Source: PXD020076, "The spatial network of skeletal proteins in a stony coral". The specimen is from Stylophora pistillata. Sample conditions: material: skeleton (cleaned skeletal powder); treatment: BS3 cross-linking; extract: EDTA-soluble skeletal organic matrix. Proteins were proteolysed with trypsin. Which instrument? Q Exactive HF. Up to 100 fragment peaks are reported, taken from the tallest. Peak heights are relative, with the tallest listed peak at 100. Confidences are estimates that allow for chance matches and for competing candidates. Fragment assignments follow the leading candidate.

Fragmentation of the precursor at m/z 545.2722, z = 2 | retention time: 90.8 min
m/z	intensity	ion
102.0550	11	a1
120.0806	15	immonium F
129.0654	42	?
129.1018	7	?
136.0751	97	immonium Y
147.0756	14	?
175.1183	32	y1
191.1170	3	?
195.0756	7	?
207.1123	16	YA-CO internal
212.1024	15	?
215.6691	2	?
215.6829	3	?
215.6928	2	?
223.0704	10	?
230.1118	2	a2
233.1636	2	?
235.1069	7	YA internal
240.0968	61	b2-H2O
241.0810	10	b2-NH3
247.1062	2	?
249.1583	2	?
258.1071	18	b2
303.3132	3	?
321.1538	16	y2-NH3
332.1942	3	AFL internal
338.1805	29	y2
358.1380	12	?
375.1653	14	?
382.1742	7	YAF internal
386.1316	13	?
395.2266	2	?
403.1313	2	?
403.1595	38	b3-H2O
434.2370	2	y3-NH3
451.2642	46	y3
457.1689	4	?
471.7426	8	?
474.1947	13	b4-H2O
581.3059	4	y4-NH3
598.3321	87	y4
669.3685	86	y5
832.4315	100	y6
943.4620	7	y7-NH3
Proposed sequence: EQYAFLYR - confident, 99%
Calculated monoisotopic mass: 1088.5291 Da | Mass error: +0.7 ppm | Matched intensity: 81% | Cleavages seen: 6 of 7 | From protein: Deoxyribonuclease gamma (DNASE1L3, A0A2B4STH0) | Location: 158-165 | Species: Stylophora pistillata | Observed mass: 1088.530 Da